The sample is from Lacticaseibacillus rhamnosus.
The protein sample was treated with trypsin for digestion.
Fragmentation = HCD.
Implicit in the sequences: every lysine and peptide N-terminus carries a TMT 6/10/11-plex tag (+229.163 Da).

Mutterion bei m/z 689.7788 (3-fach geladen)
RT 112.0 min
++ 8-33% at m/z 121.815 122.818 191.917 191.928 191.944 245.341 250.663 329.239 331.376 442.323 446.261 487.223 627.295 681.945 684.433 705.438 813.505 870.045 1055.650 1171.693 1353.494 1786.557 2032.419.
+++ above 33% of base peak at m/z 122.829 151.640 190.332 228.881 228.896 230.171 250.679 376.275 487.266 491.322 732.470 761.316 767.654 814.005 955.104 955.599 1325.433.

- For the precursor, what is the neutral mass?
  Neutral mass = 3 × (m/z − 1.00728) = 2066.315 Da.

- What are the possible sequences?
  VLPKPVGNVTIDK - near certain

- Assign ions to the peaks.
  376.28  y1
230.17  intact tag
732.47  b10(2+)
329.24  b1
870.05  y12(2+)
442.32  b2
705.44  y4
813.51  y11(2+)
681.95  b9(2+)
1171.69  y9

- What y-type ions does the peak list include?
  y1, y4, y9, y11 and y12.

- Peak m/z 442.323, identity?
  Ion: b2. m/z: 442.323. Corresponds to the first 2 residues (VL), charge 1+.

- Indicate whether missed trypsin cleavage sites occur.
  No missed sites.

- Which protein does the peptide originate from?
  6-phosphogluconate dehydrogenase, decarboxylating (CYJ91_00845, A0AAP8J1E1), residues 304 to 316; it is shared, with other genes numbering 1.